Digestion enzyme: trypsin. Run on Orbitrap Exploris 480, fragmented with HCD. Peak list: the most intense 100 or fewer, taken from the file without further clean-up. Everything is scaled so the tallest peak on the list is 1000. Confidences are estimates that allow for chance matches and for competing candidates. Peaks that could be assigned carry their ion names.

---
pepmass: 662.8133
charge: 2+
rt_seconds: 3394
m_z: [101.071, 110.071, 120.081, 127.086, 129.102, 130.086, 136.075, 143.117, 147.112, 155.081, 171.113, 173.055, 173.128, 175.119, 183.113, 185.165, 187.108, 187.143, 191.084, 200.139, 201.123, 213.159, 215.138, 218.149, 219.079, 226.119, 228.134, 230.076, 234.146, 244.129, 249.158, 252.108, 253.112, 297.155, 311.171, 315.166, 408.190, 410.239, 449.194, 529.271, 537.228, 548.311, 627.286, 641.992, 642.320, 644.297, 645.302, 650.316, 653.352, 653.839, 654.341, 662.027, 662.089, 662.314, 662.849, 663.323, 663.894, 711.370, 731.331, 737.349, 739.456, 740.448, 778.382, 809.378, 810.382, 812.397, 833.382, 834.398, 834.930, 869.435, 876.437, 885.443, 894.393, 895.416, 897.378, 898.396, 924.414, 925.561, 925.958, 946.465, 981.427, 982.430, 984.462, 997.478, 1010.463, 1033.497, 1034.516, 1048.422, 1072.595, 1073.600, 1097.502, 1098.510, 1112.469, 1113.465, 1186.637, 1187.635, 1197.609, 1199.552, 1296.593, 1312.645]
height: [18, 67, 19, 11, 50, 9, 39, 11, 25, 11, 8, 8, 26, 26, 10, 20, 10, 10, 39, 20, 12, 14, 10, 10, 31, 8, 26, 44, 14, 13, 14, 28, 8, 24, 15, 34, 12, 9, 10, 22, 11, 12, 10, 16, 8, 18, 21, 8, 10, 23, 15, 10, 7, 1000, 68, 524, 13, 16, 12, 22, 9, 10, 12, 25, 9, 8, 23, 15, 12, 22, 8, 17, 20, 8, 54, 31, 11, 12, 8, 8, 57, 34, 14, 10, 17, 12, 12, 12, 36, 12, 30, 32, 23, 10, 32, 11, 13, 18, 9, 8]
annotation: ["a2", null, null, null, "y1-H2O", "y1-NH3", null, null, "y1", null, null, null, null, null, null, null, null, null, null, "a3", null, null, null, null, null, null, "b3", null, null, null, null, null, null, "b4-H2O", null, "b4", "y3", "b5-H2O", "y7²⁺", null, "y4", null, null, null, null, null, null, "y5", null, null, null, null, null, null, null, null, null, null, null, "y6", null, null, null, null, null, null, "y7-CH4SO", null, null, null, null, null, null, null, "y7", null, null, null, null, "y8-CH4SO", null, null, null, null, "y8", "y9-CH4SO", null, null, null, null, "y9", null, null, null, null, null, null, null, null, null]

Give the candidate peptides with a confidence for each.
- AGVSIC(cam)SLENM(ox)K: confident
Probably mixed in: M(ox)ATIDKLTNDGTYSNLSK/3 at m/z 663.32, with b2 219.079, y2 234.146, y6 711.370, y8 869.435, y9 984.462, y10 1098.510, y11 1199.552